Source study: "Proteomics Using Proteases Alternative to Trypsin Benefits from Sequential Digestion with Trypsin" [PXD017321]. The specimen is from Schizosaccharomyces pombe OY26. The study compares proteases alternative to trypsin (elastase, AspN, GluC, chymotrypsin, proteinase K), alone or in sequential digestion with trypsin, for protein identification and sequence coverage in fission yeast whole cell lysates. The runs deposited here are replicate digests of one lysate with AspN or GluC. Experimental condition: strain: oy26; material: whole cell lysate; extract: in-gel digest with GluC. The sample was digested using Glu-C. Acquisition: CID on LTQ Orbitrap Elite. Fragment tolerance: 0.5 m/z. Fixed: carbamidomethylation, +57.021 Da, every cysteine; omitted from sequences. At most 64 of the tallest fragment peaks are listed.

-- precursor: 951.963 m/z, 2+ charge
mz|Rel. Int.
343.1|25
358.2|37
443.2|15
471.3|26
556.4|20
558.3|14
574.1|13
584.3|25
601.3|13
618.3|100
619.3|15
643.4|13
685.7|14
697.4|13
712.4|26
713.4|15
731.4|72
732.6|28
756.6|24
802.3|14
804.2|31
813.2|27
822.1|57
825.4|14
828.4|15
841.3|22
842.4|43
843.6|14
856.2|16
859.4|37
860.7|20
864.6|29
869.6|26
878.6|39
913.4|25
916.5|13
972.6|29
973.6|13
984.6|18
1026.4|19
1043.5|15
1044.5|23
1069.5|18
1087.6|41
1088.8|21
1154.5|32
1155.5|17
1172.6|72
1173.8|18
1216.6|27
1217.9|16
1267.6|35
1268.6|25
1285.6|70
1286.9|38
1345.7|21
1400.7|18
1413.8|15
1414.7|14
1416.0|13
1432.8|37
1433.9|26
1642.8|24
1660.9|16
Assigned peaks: y5 (618.3) | y6 (731.4) | y7 (859.4) | y8 (972.6) | y9 (1087.6) | y10 (1216.6) | y11 (1345.7) | y12 (1432.8) | y14 (1660.9) | b3 (358.2) | b4 (471.3) | b5 (558.3) | b9 (1044.5) | b10 (1172.6) | b11 (1285.6) | b12 (1413.8) | b14 (1642.8) | b15^2 (878.6) | y5-NH3 (601.3) | y7-NH3 (842.4) | b8-H2O (913.4) | b9-H2O (1026.4) | b10-H2O (1154.5) | b11-H2O (1267.6) | a4 (443.2) | b14^2 or y14-H2O^2 (822.1) | y5 M+1 (619.3) | y6 M+1 (732.6) | y7-NH3 M+1 (843.6) | y8 M+1 (973.6) | b10 M+1 (1173.8) | y12 M+1 (1433.9)
Peptide: LEDLSEEDLQLKNDLE (firm, 99%)
Modifications: none
Formula: C80H131N19O34
Theoretical neutral mass: 1901.9106 Da
Intensity explained: 63%
Backbone bonds with an ion: 13 of 15
Protein: 26S proteasome regulatory subunit rpn1 (rpn1, P87048)
Stretches of unproven order: L1-E2, N13-D14